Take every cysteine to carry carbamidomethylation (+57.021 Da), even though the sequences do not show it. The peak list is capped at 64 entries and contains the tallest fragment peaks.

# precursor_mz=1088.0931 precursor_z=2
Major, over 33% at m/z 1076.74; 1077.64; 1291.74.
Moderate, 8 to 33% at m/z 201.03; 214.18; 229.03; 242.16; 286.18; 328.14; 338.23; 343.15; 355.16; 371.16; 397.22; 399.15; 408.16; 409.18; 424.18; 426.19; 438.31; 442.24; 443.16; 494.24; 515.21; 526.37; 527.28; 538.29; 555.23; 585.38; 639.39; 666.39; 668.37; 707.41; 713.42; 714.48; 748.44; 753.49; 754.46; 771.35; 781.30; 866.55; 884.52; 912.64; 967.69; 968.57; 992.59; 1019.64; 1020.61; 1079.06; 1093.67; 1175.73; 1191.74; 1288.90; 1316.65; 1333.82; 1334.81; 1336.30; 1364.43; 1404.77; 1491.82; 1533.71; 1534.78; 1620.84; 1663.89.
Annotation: 1291.74 y11, 992.59 y8, 355.16 b3, 1491.82 y13, 242.16 b2, 438.31 y4, 538.29 b5-NH3, 338.23 b3-NH3, 214.18 a2, 1079.06 precursor-H2O^2, 666.39 b6-H2O, 967.69 y17^2, 555.23 b5, 1404.77 y12, 426.19 b4, 748.44 y6, 585.38 y5, 1093.67 y9, 771.35 b7, 1620.84 y14, 884.52 b8, 866.55 b8-H2O or y15-H2O^2
Call: QLLAEESLPTTPFYFILGK(+8)
Confidence in the match: 99%
Alternatives: none
PTMs: a heavy SILAC label on K19
Matched intensity: 41%
Bonds covered: 12 of 18
Source protein: WD repeat-containing protein 75 (WDR75, Q8IWA0)
Location: 683-701
Neutral mass: 2174.172 Da
Stretches of unproven order: Q1-L2, P9-T10, P12-F13, I16-K19

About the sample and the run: The biological source of the sample is Homo sapiens. Experimental condition: strain: HEK293 Flp-In T-REx; material: whole cell lysate; medium: SILAC DMEM high glucose with 10% dialyzed FBS; time: 72 h after siRNA transfection; silac mix: TRABD siRNA versus non-targeting siRNA. The enzyme used for digestion was trypsin. These are HCD spectra acquired on Orbitrap Ascend. Low-resolution MS/MS; allow 0.5 m/z on fragment masses.